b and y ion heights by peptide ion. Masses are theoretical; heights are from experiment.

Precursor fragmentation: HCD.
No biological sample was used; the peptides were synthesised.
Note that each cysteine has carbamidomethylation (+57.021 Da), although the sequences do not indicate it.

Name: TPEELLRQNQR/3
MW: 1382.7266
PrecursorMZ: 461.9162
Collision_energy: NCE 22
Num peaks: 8
199.108 11 b2
328.150 2 b3
351.194 5 y5++
407.736 7 y6++
464.278 14 y7++
528.799 25 y8++
593.320 100 y9++
641.847 75 y10++

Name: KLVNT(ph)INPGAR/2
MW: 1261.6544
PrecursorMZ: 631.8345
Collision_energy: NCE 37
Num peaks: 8
175.119 97 y1
242.186 26 b2
341.255 32 b3
400.230 100 y4
455.298 15 b4
514.273 94 y5
627.357 71 y6
636.312 15 b5

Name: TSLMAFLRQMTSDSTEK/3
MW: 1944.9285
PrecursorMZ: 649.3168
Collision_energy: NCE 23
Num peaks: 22
147.113 3 y1
189.087 27 b2
302.171 16 b3
433.212 7 b4
460.755 4 b8++
464.235 4 y4
504.249 4 b5
524.784 7 b9++
590.304 1 b10++
591.775 12 y10++
648.317 15 y11++
666.294 7 y6
721.851 51 y12++
757.369 99 y13++
764.401 1 b7
767.342 11 y7
822.890 100 y14++
879.432 81 y15++
898.382 1 y8
922.948 13 y16++
1026.441 5 y9
1048.561 1 b9

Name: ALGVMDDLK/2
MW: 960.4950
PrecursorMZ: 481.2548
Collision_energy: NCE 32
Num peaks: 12
147.113 9 y1
185.128 34 b2
242.150 17 b3
260.197 27 y2
341.218 2 b4
375.224 12 y3
445.736 1 y8++
490.251 11 y4
621.291 34 y5
720.360 9 y6
777.381 100 y7
890.465 2 y8

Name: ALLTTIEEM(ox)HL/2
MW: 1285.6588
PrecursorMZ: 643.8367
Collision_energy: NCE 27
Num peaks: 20
185.128 81 b2
269.161 12 y2
298.213 34 b3
394.186 2 y6++
399.260 22 b4
416.196 12 y3
444.710 6 y7++
495.234 9 y8++
500.308 7 b5
545.239 17 y4
551.776 19 y9++
578.289 2 b10++
608.318 3 y10++
613.392 2 b6
674.281 56 y5
742.435 1 b7
787.365 52 y6
888.413 77 y7
989.461 100 y8
1102.545 39 y9

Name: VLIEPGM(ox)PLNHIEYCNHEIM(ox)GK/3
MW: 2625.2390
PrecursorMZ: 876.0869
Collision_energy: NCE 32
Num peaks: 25
147.113 4 y1
204.134 4 y2
213.160 100 b2
326.244 30 b3
351.170 15 y3
455.286 13 b4
464.254 10 y4
584.250 2 y9++
593.296 9 y5
730.355 4 y6
773.842 2 y12++
830.864 6 y13++
844.398 3 y7
935.932 33 y15++
1004.429 5 y8
1009.450 3 y16++
1037.961 9 y17++
1086.487 60 y18++
1151.008 5 y19++
1167.492 8 y9
1207.551 7 y20++
1296.535 10 y10
1409.619 5 y11
1546.678 4 y12
1870.857 3 y15

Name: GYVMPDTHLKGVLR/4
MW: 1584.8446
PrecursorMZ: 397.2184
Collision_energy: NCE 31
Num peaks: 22
175.119 11 y1
221.092 19 b2
274.848 1 y7+++
286.698 3 y5++
288.203 5 y2
308.531 3 y8+++
320.160 4 b3
343.240 2 y6++
379.224 35 y10+++
387.271 2 y3
411.769 17 y7++
444.293 34 y4
451.201 12 b4
462.293 40 y8++
519.806 27 y9++
568.333 100 y10++
572.388 36 y5
633.853 4 y11++
685.472 25 y6
822.531 7 y7
923.578 4 y8
1038.605 3 y9

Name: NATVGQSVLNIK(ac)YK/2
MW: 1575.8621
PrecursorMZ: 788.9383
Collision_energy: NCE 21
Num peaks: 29
147.113 8 y1
186.087 16 b2
287.135 18 b3
310.176 18 y2
386.203 17 b4
443.225 8 b5
480.282 29 y3
567.830 2 y9++
571.283 11 b6
593.366 10 y4
596.340 5 y10++
645.874 15 y11++
658.315 9 b7
696.398 46 y12++
707.409 29 y5
731.917 6 y13++
757.384 9 b8
820.493 38 y6
870.468 9 b9
919.561 18 y7
984.511 5 b10
1006.593 41 y8
1097.595 13 b11
1134.652 17 y9
1191.673 100 y10
1267.700 8 b12
1290.742 31 y11
1391.789 7 y12
1430.764 4 b13